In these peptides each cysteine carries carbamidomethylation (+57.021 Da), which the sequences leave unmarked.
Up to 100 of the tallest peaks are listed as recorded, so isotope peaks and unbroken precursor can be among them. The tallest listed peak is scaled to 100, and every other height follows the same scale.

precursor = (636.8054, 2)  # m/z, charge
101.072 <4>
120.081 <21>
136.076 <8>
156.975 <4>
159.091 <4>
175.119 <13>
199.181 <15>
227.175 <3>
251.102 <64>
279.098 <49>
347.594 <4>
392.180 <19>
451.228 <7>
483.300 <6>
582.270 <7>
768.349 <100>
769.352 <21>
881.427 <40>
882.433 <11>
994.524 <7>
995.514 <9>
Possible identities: {"DYLIWMFER": "99%"}
Modifications: none; Molecular formula: C61H85N13O15S; Mass error: -3.6 ppm; Matched intensity: 94%; Bond coverage: 6 of 8; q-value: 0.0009; Source protein: Dynein, axonemal, heavy chain 3, isoform D (Dnah3, Q9VZ77); Residues: 1106-1114; Neutral mass: 1271.596 Da; Order taken from the database: D1-Y2, F7-E8
Peak labels:
175.119: y1
451.228: y3
582.270: y4
768.349: y5
881.427: y6
994.524: y7
279.098: b2
392.180: b3
251.102: a2
199.181: int LI-CO
227.175: int LI
120.081: imm F
136.076: imm Y
159.091: imm W
769.352: y5 isotope
882.433: y6 isotope

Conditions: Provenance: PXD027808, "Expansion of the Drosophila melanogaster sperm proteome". The sample comes from Drosophila melanogaster. The sample: strain: w1118; material: sperm from seminal vesicles; time: 7 days old; medium: cornmeal medium. Protein digestion was performed with trypsin. The experiment used Q Exactive as its mass spectrometer.